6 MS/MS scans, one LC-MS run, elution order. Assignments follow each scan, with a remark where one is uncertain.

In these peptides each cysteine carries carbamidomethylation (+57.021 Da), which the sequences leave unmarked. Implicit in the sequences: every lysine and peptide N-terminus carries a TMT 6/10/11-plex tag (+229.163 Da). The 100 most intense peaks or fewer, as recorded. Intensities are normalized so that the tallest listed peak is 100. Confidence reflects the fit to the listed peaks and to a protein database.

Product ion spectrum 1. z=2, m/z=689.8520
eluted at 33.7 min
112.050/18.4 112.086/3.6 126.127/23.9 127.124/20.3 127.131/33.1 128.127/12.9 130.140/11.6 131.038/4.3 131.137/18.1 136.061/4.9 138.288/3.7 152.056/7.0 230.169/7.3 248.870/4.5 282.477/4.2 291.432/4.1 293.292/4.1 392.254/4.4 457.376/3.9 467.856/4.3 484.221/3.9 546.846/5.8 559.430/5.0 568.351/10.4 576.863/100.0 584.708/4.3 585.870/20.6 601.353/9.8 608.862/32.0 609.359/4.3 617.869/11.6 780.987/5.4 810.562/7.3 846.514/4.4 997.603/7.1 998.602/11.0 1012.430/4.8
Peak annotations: Imm-R-NH3 at 112.086, tag reporter at 126.127, tag reporter at 127.124, tag reporter at 127.131, tag reporter at 128.127, tag reporter at 130.140, tag reporter at 131.137, tag ion at 230.169, b6 at 846.514
Suggested sequence: GVFLLSDY[Phospho]R
Probability correct: 55%
Other contenders: anything else, probability 45%

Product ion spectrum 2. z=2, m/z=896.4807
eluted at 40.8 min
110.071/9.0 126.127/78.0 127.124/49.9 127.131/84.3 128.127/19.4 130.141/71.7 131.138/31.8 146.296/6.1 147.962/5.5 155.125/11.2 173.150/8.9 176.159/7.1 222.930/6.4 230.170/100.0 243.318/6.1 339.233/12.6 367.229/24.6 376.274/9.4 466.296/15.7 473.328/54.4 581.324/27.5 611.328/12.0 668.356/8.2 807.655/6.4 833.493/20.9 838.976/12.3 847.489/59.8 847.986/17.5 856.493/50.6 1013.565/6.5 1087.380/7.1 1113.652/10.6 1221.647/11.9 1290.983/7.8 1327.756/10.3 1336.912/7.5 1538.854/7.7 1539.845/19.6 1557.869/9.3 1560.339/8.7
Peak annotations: Imm-H at 110.071, tag reporter at 126.127, tag reporter at 127.124, tag reporter at 127.131, tag reporter at 128.127, tag reporter at 130.141, tag reporter at 131.138, tag ion at 230.170, a1 at 339.233, b1 at 367.229, y1 at 376.274, b2 at 466.296, y2 at 473.328, b3 at 581.324, b9-H3PO4(2+) at 611.328, b4 at 668.356, prec-H3PO4(2+) at 847.489, prec-H3PO4(2+) 13C at 847.986, y8-H3PO4 at 1113.652, b9-H3PO4 at 1221.647, y10-H3PO4 at 1327.756
Suggested sequence: HVDSLSQRS[Phospho]PK
Probability correct: 90%
Other contenders: HVDSLS[Phospho]QRSPK, probability 10%
The fragments leave the site open.

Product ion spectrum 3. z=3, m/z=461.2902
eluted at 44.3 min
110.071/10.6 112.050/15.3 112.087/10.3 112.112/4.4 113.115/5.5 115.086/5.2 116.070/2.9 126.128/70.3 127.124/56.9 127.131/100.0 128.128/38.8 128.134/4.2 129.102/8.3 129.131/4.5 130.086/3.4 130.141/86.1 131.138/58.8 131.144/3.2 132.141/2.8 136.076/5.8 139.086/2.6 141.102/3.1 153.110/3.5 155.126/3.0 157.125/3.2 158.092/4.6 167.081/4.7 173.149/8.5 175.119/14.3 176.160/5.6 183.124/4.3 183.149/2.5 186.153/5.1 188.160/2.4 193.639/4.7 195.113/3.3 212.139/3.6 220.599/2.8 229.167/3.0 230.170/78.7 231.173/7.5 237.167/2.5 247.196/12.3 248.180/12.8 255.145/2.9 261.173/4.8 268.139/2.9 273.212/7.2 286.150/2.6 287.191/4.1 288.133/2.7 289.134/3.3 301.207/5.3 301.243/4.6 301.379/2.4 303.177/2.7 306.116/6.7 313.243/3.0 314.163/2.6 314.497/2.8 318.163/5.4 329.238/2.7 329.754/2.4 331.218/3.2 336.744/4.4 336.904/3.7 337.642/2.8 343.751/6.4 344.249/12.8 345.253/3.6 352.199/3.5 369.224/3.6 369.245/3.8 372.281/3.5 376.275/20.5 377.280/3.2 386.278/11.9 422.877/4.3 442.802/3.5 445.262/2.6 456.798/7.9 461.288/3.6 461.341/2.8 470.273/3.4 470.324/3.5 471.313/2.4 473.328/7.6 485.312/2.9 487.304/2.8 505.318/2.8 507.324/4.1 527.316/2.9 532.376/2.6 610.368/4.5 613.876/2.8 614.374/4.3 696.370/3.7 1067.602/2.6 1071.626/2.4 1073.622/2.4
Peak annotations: Imm-R-NH3 at 112.087, tag reporter at 126.128, tag reporter at 127.124, tag reporter at 127.131, tag reporter at 128.128, tag reporter at 128.134, tag reporter at 129.131, tag reporter at 130.141, tag reporter at 131.138, tag reporter at 131.144, tag reporter 13C at 132.141, y1-NH3 at 158.092, y1 at 175.119, tag ion at 230.170, tag ion 13C at 231.173, y2-NH3 at 255.145, a1 at 301.243, b1 at 329.238, b2(2+) at 343.751, y3-NH3 at 352.199, y3 at 369.224, b4(2+) at 456.798, prec(3+) at 461.288, y4 at 470.273, b5(2+) at 507.324, y7(2+) at 527.316, y6 at 696.370
Suggested sequence: VKPETPPR
Probability correct: 90%
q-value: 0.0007

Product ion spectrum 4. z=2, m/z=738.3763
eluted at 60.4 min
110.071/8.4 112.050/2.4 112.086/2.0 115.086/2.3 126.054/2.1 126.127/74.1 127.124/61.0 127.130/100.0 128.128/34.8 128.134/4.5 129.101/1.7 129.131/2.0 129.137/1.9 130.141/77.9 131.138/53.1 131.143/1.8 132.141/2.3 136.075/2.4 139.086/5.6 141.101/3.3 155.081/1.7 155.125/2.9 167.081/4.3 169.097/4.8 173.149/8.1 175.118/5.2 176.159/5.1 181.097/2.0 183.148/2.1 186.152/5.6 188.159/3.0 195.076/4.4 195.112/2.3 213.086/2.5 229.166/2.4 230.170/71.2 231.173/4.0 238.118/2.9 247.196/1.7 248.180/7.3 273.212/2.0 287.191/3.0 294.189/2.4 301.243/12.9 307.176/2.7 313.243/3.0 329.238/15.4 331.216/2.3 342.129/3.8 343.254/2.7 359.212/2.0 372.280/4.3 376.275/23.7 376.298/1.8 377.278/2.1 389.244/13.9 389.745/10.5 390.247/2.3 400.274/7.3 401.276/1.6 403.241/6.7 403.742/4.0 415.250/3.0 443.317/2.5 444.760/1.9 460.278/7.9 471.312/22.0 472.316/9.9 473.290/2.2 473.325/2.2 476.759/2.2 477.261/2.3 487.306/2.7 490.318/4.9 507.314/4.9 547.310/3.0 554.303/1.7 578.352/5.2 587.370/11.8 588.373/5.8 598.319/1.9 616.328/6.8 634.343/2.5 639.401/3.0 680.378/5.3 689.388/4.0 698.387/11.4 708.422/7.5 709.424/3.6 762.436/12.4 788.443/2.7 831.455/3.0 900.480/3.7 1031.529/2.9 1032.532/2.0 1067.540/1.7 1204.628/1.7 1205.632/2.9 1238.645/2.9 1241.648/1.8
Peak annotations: tag reporter at 126.127, tag reporter at 127.124, tag reporter at 127.130, tag reporter at 128.128, tag reporter at 128.134, tag reporter at 129.131, tag reporter at 129.137, tag reporter at 130.141, tag reporter at 131.138, tag reporter at 131.143, tag reporter 13C at 132.141, tag ion at 230.170, tag ion 13C at 231.173, a1 at 301.243, b1 at 329.238, y1 at 376.275, y1 13C at 377.278, b2 at 460.278, y2 at 507.314, b3 at 547.310, y3 at 578.352, b4-H3PO4 at 616.328, prec-H3PO4(2+) at 689.388, y5 at 762.436, y6-H3PO4 at 831.455
Suggested sequence: VMSS[Phospho]PSAMK
Probability correct: 99%
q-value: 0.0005

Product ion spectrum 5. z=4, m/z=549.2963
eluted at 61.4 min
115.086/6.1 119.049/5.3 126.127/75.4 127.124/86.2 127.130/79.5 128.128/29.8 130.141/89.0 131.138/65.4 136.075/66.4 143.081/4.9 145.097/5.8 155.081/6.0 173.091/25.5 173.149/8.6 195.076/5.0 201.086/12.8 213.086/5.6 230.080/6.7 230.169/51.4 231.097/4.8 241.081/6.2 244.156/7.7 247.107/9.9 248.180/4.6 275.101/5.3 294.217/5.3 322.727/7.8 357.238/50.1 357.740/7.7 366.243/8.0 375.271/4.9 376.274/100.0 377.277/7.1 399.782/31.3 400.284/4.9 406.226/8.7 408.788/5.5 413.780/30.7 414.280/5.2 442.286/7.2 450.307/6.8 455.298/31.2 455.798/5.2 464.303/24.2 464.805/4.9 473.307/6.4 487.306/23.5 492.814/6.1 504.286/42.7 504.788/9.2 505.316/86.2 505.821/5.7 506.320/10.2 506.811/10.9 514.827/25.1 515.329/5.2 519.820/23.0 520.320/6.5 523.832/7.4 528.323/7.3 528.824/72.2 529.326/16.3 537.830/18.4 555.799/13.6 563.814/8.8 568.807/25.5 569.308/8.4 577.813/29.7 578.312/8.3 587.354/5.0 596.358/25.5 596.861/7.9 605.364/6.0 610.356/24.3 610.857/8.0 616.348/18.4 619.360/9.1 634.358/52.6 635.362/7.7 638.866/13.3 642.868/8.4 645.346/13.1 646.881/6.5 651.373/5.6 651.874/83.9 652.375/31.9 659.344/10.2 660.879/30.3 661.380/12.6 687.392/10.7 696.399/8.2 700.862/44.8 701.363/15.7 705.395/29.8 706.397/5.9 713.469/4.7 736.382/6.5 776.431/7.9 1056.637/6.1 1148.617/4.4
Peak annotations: int. AA-CO at 115.086, tag reporter at 126.127, tag reporter at 127.124, tag reporter at 127.130, tag reporter at 128.128, tag reporter at 130.141, tag reporter at 131.138, Imm-Y at 136.075, int. AA at 143.081, int. TA-CO at 145.097, int. TA-H2O at 155.081, int. TA at 173.091, int. AE at 201.086, int. TE-H2O at 213.086, tag ion at 230.169, int. TE at 231.097, y2-H2O(2+) at 244.156, b1(2+) at 294.217, b2(2+) at 322.727, b3-H3PO4(2+) at 357.238, b3-H3PO4(2+) 13C at 357.740, y1 at 376.274, y1 13C at 377.277, b3(2+) at 406.226, b4-H3PO4(2+) at 413.780, b4-H3PO4(2+) 13C at 414.280, b5-H3PO4(2+) at 464.303, b5-H3PO4(2+) 13C at 464.805, y2-H2O at 487.306, b5-H2O(2+) at 504.286, b5-H2O(2+) 13C at 504.788, y2 at 505.316, y2 13C at 506.320, b6-H3PO4(2+) at 528.824, b6-H3PO4(2+) 13C at 529.326, b6-H2O(2+) at 568.807, b6-H2O(2+) 13C at 569.308, b6(2+) at 577.813, b6(2+) 13C at 578.312, b7-H3PO4(2+) at 610.356, b7-H3PO4(2+) 13C at 610.857, y3-H2O at 616.348, y3 at 634.358, y3 13C at 635.362, b7(2+) at 659.344, b8-H3PO4(2+) at 660.879, b8-H3PO4(2+) 13C at 661.380, b9-H3PO4(2+) at 696.399, b8-H2O(2+) at 700.862, b8-H2O(2+) 13C at 701.363, y4 at 705.395, y4 13C at 706.397, b3-H3PO4 at 713.469, b9-H2O(2+) at 736.382, y5 at 776.431, b6-H3PO4 at 1056.637
Suggested sequence: KGS[Phospho]ITEYTAAEEK
Probability correct: 98%

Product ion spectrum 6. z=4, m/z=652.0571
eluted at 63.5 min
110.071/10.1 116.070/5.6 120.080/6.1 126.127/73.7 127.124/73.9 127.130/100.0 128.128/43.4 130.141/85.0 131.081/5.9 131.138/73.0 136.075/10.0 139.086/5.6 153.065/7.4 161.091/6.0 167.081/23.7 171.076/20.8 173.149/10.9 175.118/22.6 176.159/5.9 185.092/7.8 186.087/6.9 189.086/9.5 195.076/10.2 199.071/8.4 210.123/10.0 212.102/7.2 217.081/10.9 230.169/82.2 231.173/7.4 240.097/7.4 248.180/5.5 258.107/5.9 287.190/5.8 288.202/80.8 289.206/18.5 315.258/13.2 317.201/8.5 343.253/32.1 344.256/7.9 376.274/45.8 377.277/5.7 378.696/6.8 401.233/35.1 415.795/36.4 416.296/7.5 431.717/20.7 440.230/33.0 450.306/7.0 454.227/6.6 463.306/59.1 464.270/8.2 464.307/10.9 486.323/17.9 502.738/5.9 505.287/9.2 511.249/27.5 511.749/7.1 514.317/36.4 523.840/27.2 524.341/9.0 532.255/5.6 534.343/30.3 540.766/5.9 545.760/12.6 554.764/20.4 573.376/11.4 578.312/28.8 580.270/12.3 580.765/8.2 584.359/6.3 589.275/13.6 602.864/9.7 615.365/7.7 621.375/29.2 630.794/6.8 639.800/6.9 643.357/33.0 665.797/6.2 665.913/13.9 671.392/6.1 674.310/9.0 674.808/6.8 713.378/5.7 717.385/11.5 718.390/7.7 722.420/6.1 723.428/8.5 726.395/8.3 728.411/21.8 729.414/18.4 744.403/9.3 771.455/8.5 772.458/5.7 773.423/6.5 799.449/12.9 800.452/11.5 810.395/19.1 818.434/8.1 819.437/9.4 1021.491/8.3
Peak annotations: Imm-F at 120.080, tag reporter at 126.127, tag reporter at 127.124, tag reporter at 127.130, tag reporter at 128.128, tag reporter at 130.141, tag reporter at 131.138, Imm-Y at 136.075, tag ion at 230.169, tag ion 13C at 231.173, b1 at 317.201, y1 at 376.274, y1 13C at 377.277, y7-NH3(2+) at 440.230, y2 at 463.306, b2 at 464.270, y2 13C at 464.307, y3 at 534.343, b3 at 578.312, y4 at 621.375, y5 at 722.420, b5-H3PO4 at 810.395, b7-H3PO4 at 1021.491
Suggested sequence: SFNYS[Phospho]PNSSTSEVSSTSASK
Probability correct: 99%
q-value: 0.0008

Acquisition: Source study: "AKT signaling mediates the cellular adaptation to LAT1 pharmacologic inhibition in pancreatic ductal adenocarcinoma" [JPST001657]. The sample derives from Homo sapiens. Peptides were generated by digestion with trypsin. Recorded on Q Exactive.